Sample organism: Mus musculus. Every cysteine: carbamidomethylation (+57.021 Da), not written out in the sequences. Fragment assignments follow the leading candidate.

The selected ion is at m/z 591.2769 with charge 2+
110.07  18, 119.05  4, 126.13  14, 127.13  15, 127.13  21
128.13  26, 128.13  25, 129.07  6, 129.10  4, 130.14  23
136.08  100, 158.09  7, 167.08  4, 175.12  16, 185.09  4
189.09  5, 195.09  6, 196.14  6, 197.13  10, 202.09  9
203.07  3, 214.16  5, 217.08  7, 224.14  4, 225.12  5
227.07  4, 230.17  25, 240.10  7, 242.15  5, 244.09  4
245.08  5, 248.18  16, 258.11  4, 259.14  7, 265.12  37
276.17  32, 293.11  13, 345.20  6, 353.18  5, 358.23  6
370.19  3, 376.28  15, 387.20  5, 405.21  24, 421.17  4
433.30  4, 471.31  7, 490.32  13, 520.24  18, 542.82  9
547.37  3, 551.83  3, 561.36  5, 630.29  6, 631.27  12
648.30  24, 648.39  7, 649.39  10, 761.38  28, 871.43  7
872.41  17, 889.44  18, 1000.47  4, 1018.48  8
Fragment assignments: 175.12 [y1], 276.17 [y2], 405.21 [y3], 520.24 [y4], 648.30 [y5], 761.38 [y6], 889.44 [y7], 1018.48 [y8], 293.11 [b2], 421.17 [b3], 158.09 [y1-17], 259.14 [y2-17], 387.20 [y3-18], 630.29 [y5-18], 631.27 [y5-17], 871.43 [y7-18], 872.41 [y7-17], 1000.47 [y8-18], 265.12 [a2], 214.16 [int(QL-28)], 217.08 [int(N[Deamidated]E-28)], 227.07 [int(N[Deamidated]E-18)], 240.10 [int(EQ-18)], 242.15 [int(QL)], 244.09 [int(QN[Deamidated])], 245.08 [int(N[Deamidated]E)], 258.11 [int(EQ)], 136.08 [Imm-Y]
Best candidate: YEQLQN[Deamidated]ETR
How sure: 0.99
Formula: C49H76N14O20; Theoretical neutral mass: 1180.5360 Da; Precursor mass error: +2.7 ppm; Species: Mus musculus; Order taken from the database: none